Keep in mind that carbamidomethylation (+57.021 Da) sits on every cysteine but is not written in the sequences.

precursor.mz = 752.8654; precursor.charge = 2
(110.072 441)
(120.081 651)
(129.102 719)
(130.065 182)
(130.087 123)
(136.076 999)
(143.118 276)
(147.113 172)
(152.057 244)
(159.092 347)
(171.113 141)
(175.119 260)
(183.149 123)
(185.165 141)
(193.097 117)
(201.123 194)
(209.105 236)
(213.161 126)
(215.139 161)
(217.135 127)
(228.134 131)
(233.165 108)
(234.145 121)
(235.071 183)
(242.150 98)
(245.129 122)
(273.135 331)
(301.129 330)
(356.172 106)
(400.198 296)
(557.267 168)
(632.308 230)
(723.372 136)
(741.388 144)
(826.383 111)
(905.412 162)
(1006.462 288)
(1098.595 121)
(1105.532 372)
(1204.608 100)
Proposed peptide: NWVVTGADDMQIR [0.90]
Modified residues: none | Precursor error: +1.5 ppm | Intensity explained: 26% | Backbone bonds with an ion: 5 of 12 | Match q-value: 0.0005 | Protein match: Coatomer subunit beta' (Copb2, O55029) | Neutral mass: 1503.716 Da | Order taken from the database: N1-W2, G6-I12
What each peak is:
* 159.092 = W immonium
* 175.119 = y1
* 273.135 = a2
* 301.129 = b2
* 400.198 = b3
* 905.412 = y8
* 1006.462 = y9
* 1105.532 = y10
* 1204.608 = y11

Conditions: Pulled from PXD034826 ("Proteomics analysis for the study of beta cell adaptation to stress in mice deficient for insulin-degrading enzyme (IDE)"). The specimen is from Mus musculus. The sample: strain: NOD; material: pancreatic islets. Digestion enzyme: trypsin. Measured on timsTOF. Fragments with a clear isotope pattern were recalculated as singly charged ions.